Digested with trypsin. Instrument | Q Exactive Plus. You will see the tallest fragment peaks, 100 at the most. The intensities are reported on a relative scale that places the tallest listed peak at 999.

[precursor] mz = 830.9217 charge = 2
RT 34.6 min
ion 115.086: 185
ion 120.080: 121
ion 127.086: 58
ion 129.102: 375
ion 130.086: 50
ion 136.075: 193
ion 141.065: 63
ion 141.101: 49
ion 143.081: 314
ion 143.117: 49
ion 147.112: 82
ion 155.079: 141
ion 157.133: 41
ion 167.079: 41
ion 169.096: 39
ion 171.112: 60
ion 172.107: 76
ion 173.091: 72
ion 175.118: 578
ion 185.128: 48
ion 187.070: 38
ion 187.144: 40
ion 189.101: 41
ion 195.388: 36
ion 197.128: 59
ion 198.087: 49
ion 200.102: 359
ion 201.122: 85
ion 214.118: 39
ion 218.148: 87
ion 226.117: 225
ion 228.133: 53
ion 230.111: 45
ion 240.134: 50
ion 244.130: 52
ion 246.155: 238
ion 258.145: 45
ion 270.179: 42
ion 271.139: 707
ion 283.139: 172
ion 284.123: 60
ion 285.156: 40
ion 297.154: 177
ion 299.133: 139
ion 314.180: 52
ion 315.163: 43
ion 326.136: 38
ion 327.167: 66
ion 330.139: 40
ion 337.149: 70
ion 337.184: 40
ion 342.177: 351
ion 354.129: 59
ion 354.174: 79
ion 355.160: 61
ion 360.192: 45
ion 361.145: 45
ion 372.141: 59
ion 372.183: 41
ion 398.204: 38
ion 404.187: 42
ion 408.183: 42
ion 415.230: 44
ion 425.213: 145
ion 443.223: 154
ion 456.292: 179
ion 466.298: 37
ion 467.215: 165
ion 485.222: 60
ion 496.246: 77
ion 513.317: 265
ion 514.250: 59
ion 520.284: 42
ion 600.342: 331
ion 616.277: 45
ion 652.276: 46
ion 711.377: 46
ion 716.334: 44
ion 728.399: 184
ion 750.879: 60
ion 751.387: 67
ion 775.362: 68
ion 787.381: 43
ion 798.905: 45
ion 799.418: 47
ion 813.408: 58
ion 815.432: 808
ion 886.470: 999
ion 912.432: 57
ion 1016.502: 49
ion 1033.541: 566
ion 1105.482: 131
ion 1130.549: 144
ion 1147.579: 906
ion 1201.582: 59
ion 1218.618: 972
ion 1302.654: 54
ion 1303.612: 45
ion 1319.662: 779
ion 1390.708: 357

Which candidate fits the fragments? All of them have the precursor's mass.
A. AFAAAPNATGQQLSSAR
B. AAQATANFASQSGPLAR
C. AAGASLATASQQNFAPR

B
The counts of b and y ions that match are 2 for A, 18 for B and 5 for C.

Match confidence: secure
Assigned peaks: {"886.470": "y(9)", "1218.618": "y(12)", "1147.579": "y(11)", "815.432": "y(8)", "1319.662": "y(13)", "271.139": "b(3)", "175.118": "y(1)", "1033.541": "y(10)", "200.102": "int. AQ", "1390.708": "y(14)", "342.177": "b(4)", "600.342": "y(6)", "143.081": "b(2)", "513.317": "y(5)", "246.155": "y(2)", "226.117": "int. ATA-H2O", "115.086": "a(2)", "728.399": "y(7)", "456.292": "y(4)", "443.223": "b(5)", "425.213": "b(5)-H2O", "1130.549": "y(11)-NH3", "155.079": "int. GP", "120.080": "immonium F", "496.246": "b(6)-H2O", "172.107": "int. AQ-CO", "173.091": "int. AT", "775.362": "b(8)", "751.387": "y(15)-H2O²⁺ 13C", "750.879": "y(15)-H2O²⁺", "1201.582": "y(12)-NH3", "127.086": "int. GP-CO", "314.180": "a(4)", "244.130": "int. ATA", "1016.502": "y(10)-NH3", "185.128": "int. LA", "711.377": "y(7)-NH3", "415.230": "a(5)", "372.183": "int. AQAT", "157.133": "int. LA-CO"}